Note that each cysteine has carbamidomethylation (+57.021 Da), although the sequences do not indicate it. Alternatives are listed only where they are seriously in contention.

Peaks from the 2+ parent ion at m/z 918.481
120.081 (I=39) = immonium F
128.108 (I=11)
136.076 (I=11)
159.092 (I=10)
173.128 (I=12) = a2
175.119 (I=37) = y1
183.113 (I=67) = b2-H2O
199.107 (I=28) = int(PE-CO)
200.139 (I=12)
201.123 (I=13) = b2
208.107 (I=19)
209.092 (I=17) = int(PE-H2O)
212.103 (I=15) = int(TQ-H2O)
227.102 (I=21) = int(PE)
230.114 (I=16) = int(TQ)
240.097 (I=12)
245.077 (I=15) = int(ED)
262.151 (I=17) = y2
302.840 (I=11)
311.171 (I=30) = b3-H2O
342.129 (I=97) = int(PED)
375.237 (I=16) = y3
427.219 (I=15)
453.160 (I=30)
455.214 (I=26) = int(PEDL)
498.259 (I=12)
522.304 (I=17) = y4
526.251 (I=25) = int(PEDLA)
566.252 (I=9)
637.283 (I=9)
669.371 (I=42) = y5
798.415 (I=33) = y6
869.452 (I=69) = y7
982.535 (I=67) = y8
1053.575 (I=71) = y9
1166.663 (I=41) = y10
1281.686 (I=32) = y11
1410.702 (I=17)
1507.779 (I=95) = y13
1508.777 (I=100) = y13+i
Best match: VTQPEDLALAEFFLSR
Estimated confidence: firm
Modifications: none; Molecular formula: C84H130N20O26; Theoretical neutral mass: 1834.9465 Da; Matched intensity: 86%; Bond coverage: 13 of 15; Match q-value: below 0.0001; From protein: 2-C-methyl-D-erythritol 4-phosphate cytidylyltransferase (ispD, B4F227); Protein positions: 225-240

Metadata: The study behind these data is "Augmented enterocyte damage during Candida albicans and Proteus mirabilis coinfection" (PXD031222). The study covers Candida albicans and Proteus mirabilis HI4320. Sample details: strain: HI4320; medium: KBM cell culture medium; treatment: none (unconditioned medium); time: 5 h. enzyme=trypsin. Recorded on Q Exactive HF.